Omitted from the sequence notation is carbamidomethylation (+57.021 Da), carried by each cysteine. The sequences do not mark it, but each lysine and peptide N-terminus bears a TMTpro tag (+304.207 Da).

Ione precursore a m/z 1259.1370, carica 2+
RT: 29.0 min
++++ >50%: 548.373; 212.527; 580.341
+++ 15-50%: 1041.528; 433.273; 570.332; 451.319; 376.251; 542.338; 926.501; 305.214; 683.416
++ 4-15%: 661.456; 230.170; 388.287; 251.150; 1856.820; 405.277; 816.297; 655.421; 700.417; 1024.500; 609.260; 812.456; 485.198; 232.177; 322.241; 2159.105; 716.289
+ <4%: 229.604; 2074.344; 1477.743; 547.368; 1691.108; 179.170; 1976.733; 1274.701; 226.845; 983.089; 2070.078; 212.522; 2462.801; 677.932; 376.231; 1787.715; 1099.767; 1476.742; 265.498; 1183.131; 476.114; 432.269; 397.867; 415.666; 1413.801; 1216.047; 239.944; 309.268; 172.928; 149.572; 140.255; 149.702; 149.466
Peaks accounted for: 451.32 is y1 +K; 548.37 is y2 +P; 661.46 is y3 +I; 1476.74 is y11; 433.27 is b1 +Q; 570.33 is b2 +H; 683.42 is b3 +L; 812.46 is b4 +E; 926.50 is b5 +N; 1041.53 is b6 +D; 1856.82 is b14; 1024.50 is b6-NH3; 405.28 is a1; 542.34 is a2; 655.42 is a3; 251.15 is int(HL); 485.20 is int(PGSNE); 305.21 is whole tag; 1477.74 is y11+i
Best hit: QHLENDPGSNEDTDIPK [0.99]
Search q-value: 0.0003 | From protein: Thioredoxin-like protein 1 (Txnl1, Q920J4) | Residues: 105-121 | Organism: Rattus norvegicus | Observed mass: 2516.259 Da

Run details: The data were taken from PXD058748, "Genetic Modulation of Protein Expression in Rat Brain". Sample organism: Rattus norvegicus. Experimental condition: material: whole brain. Proteins were digested with trypsin. Instrument used: Orbitrap Fusion. Fragmentation used: HCD.